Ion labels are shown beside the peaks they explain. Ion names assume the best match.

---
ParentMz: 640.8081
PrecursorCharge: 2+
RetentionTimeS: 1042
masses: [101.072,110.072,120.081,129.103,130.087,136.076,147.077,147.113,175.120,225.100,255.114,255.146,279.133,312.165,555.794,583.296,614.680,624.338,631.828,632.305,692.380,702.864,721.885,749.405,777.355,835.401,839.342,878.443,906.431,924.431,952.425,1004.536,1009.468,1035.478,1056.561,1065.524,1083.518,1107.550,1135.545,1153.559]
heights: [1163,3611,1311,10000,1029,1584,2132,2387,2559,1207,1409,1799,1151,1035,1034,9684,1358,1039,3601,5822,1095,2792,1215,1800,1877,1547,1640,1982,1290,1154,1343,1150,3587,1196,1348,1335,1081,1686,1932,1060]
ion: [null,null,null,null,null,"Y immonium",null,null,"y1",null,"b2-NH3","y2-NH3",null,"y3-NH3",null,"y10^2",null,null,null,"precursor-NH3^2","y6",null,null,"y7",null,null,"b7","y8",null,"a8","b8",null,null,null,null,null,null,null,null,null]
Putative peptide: DRMEGSYLGPR
Confidence: 0.99
Mods: none; Precursor mass error: +2.9 ppm; Explained intensity: 38%; Backbone bonds with an ion: 7 of 10; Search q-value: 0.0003; Source protein: Carbamoyltransferase (C3Y92_00980, A0A4P6HG22); Position in protein: 372-382; Precursor neutral mass: 1279.602 Da; Stretches of unproven order: R2-M3, S6-Y7, G9-P10

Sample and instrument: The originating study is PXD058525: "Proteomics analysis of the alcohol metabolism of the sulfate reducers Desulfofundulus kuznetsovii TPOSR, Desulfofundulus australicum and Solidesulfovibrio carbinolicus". Recorded for this sample: material: cells; genotype: wild type; treatment: electron donor: methanol; dose: 20 mM; medium: sulfate basal medium with cobalt and vitamin B12; time: mid-exponential phase. Protein cleavage by trypsin. Tandem mass spectra were obtained on Orbitrap Exploris 480 by means of HCD fragmentation.